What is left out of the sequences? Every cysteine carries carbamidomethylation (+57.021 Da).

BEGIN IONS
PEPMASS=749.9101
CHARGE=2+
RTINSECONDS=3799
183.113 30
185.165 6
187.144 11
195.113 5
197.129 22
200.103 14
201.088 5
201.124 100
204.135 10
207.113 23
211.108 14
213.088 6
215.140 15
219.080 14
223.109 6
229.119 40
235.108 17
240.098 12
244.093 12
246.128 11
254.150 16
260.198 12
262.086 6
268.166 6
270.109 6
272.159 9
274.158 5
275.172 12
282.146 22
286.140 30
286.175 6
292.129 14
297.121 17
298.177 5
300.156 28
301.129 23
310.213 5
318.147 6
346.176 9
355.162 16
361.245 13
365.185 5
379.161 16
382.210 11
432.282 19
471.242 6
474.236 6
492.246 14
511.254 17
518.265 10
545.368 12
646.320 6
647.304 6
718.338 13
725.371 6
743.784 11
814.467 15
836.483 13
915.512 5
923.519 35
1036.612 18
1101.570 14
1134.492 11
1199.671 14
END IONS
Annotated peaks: 201.124 a2, 211.108 b2-H2O, 229.119 b2, 260.198 y2, 268.166 internal-LAT-H2O, 272.159 a3, 282.146 b3-H2O, 286.175 internal-LAT, 300.156 b3, 361.245 y3, 379.161 internal-SYQ, 432.282 y4, 492.246 internal-LSYQ, 545.368 y5, 836.483 y7, 923.519 y8, 1036.612 y9, 1199.671 y10
Potential peptides:
1) EVAYLSYQLATIK | 0.99
Mods: none; Precursor error: -1.5 ppm; Matched intensity: 42%; Backbone bonds with an ion: 9 of 12; Measured neutral mass: 1497.806 Da

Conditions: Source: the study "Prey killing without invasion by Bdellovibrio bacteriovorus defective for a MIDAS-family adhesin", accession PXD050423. The sample: organism: Escherichia coli prey with Bdellovibrio bacteriovorus predator; strain: B. bacteriovorus HD100 Δbd0875 on E. coli S17-1; material: empty bdelloplasts enriched by Percoll gradient; genotype: predator deletion of bd0875 (MIDAS adhesin). Digestion was done with trypsin. These are HCD spectra acquired on Q Exactive.